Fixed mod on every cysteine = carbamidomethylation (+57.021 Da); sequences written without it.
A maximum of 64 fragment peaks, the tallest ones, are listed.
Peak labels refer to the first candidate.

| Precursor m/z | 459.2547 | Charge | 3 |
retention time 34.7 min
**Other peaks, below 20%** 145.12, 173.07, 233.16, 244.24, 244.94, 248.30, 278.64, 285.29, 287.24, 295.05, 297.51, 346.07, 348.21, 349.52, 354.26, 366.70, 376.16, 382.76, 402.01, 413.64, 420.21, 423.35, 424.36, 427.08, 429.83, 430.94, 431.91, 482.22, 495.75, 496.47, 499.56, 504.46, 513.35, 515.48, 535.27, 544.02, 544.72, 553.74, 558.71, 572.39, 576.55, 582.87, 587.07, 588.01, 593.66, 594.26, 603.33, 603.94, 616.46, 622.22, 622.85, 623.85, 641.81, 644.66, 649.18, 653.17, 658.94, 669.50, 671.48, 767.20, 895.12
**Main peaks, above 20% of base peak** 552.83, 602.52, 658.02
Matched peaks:
| m/z | ion |
|---|---|
| 382.76 | y7(2+) |
| 495.75 | y9(2+) |
| 552.83 | y10(2+) |
| 602.52 | y11(2+) |
| 402.01 | y11(3+) |
| 653.17 | y12(2+) |
| 173.07 | b2 |
| 482.22 | b5-NH3 |
| 244.24 | a3 |
Suggested sequence: ATVNLLGDEKKST 0.99
Formula: C58H102N16O22
Monoisotopic mass: 1374.7355 Da
Precursor error: +4.9 ppm
Backbone bonds with an ion: 5 of 12
Protein's organism: Mus musculus
Measured neutral mass: 1374.742 Da

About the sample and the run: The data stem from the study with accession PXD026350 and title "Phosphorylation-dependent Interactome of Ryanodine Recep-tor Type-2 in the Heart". Origin (species): Mus musculus. Digestion of the proteins employed trypsin. These are CID spectra acquired on LTQ Orbitrap Discovery. Fragment tolerance: 0.5 m/z.